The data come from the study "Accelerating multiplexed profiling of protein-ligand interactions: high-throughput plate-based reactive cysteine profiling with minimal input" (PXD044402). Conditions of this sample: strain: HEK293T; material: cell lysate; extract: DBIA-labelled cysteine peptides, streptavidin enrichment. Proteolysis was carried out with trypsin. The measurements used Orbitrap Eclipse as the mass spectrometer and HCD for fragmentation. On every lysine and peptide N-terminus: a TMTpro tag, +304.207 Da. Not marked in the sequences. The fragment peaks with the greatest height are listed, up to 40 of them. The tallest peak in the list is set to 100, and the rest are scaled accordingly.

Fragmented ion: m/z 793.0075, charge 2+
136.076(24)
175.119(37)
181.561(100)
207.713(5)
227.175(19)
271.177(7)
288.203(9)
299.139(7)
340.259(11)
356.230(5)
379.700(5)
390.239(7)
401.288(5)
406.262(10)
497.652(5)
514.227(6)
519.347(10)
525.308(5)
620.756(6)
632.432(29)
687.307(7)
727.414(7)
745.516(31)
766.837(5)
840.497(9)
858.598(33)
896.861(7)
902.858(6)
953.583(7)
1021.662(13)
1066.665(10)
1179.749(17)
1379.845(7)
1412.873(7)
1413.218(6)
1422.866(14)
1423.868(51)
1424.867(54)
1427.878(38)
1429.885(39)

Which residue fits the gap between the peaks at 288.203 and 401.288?
The peaks are 113.085 apart, matching leucine or isoleucine (L/I) with residue mass 113.084.

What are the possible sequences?
TILLLYYLLR
Certainty: high, 99%

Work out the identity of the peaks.
136.076 = imm. Y, 175.119 = y1, 271.177 = y2-NH3, 288.203 = y2, 340.259 = int ILL, 390.239 = int LLY, 401.288 = y3, 406.262 = b1, 519.347 = b2, 632.432 = b3, 727.414 = y5, 745.516 = b4, 840.497 = y6, 858.598 = b5, 953.583 = y7, 1021.662 = b6, 1066.665 = y8, 1179.749 = y9